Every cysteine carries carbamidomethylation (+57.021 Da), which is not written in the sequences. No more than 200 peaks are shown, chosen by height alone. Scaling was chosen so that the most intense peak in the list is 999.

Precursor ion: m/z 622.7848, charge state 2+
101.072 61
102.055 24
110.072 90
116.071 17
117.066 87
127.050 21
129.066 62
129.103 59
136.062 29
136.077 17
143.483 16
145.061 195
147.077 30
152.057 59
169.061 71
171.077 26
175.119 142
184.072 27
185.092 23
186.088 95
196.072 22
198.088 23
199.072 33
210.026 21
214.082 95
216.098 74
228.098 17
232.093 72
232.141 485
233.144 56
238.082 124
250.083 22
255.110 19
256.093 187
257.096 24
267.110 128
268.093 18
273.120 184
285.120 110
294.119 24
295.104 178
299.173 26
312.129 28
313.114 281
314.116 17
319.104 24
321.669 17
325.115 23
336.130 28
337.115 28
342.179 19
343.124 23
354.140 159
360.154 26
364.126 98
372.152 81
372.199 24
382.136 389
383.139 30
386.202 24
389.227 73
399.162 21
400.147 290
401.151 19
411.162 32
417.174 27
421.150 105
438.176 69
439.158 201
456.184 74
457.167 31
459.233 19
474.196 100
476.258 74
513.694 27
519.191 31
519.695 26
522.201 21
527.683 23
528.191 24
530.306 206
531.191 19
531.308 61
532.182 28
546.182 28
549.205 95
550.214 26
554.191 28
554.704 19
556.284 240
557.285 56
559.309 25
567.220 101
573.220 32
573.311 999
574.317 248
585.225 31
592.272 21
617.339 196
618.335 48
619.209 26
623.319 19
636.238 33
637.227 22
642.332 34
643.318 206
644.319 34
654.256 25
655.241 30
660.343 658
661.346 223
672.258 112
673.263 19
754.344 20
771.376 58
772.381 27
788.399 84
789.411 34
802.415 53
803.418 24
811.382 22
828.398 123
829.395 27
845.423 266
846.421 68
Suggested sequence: no confident match
Precursor neutral mass: 1243.555 Da

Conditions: Species sampled: Homo sapiens. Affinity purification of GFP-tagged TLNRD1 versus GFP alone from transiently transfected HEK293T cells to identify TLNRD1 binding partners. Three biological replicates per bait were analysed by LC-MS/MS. Protein digestion was performed with trypsin. Instrument: Orbitrap Fusion Lumos (fragmentation by HCD).